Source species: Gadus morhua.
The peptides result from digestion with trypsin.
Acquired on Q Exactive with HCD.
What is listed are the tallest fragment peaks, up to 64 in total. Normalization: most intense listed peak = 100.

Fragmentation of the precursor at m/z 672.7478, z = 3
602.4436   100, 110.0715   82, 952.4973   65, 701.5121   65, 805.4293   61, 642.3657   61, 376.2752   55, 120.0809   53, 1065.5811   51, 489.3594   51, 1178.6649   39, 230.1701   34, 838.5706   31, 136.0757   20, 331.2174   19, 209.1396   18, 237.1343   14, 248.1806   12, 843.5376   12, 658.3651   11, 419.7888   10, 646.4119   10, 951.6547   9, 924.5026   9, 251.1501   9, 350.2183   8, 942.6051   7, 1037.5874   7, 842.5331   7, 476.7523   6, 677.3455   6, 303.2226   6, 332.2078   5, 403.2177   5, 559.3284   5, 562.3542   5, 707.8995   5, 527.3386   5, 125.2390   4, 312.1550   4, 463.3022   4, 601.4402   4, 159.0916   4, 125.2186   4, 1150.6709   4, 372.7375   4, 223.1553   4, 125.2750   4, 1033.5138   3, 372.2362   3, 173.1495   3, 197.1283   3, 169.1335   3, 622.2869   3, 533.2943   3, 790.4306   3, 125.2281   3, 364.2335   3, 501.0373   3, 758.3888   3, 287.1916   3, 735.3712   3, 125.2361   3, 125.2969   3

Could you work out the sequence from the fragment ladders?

Taking the precursor at m/z 672.7478 with its charge of 3+, we get a neutral mass of 2015.222 Da.

The y-ion series, read from the C-terminus, with a start of 19.018 (water plus a proton):
y1 376.2752: +357.2574 = K(+229.16)
y2 489.3594: +113.0842 = L/I
y3 602.4436: +113.0842 = L/I
y4 701.5121: +99.0685 = V
y5 838.5706: +137.0585 = H
y6 951.6547: +113.0841 = L/I
Delta mass, final y ion to intact peptide (MH+): 1064.57 = a gap, not read here

Beginning at a proton (1.007), read the b ions from the N-terminus:
b1 331.2174: +330.2101 = T with the terminal +229.16
b3 527.3386: +196.1212 = maybe P + V; order not shown
b4 642.3657: +115.0271 = D
b5 805.4293: +163.0636 = Y
b6 952.4973: +147.0680 = F
b7 1065.5811: +113.0838 = L/I
b8 1178.6649: +113.0838 = L/I

What the steps support is [TMT6plex]-T<gap 196.1212>DYFLLHVLLK[TMT6plex]; they leave the rest open. Read L as L or I.

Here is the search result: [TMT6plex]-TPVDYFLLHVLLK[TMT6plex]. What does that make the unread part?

Gap 196.1212 -> PV (196.121)
Calculated mass 2015.223 Da; observed 2015.222 Da.

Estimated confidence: 99%
Peak identities: [(110.0715, "imm(H)"), (120.0809, "imm(F)"), (136.0757, "imm(Y)"), (169.1335, "int. PV-28"), (197.1283, "int. PV"), (209.1396, "int. HV-28"), (223.1553, "int. LH-28"), (230.1701, "whole tag"), (237.1343, "int. HV"), (251.1501, "int. LH"), (303.2226, "a(1)"), (312.1550, "int. PVD"), (331.2174, "b(1)"), (350.2183, "int. LHV"), (364.2335, "int. LLH"), (376.2752, "y(1)"), (419.7888, "y(5)(2+)"), (463.3022, "int. LLHV"), (489.3594, "y(2)"), (527.3386, "b(3)"), (602.4436, "y(3)"), (622.2869, "int. PVDYF"), (642.3657, "b(4)"), (658.3651, "b(9)(2+)"), (701.5121, "y(4)"), (707.8995, "b(10)(2+)"), (735.3712, "int. PVDYFL"), (805.4293, "b(5)"), (838.5706, "y(5)"), (924.5026, "a(6)"), (951.6547, "y(6)"), (952.4973, "b(6)"), (1037.5874, "a(7)"), (1065.5811, "b(7)"), (1150.6709, "a(8)"), (1178.6649, "b(8)")]